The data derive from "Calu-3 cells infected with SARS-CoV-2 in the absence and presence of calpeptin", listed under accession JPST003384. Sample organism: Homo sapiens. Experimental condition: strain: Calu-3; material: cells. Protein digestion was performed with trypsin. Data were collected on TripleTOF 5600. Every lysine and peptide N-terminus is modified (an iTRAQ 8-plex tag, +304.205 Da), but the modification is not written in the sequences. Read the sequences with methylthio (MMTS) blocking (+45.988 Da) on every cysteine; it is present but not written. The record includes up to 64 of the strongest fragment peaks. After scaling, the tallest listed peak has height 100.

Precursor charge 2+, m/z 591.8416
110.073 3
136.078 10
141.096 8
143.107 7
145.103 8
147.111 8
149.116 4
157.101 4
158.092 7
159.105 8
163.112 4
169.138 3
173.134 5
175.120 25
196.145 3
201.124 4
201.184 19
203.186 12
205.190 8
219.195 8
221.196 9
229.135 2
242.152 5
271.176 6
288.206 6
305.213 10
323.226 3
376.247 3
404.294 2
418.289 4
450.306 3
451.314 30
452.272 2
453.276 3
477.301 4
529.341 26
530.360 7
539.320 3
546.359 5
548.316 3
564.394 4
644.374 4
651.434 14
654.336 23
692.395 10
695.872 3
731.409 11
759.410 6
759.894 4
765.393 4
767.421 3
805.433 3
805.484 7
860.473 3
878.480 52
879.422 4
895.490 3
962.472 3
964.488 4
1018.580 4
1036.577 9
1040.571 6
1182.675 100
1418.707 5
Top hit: FSDIQIR
How sure: almost certain
Modifications: only the fixed ones; Chemical formula: C46[13C]7H87N14[15N]O15; Theoretical neutral mass: 1181.6711 Da; Mass error: -2.1 ppm; Intensity explained: 22%; Backbone bonds with an ion: 6 of 6; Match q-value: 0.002; Protein: C-1-tetrahydrofolate synthase, cytoplasmic (MTHFD1, P11586); Position in protein: 489-495; Measured neutral mass: 1181.669 Da; Order not fixed by the main ion series: none
Fragment matches: 175.120 y(1) | 288.206 y(2) | 529.341 y(4) | 644.374 y(5) | 731.409 y(6) | 539.320 b(2) | 654.336 b(3) | 767.421 b(4) | 895.490 b(5) | 158.092 y(1)-NH3 | 271.176 y(2)-NH3 | 305.213 whole tag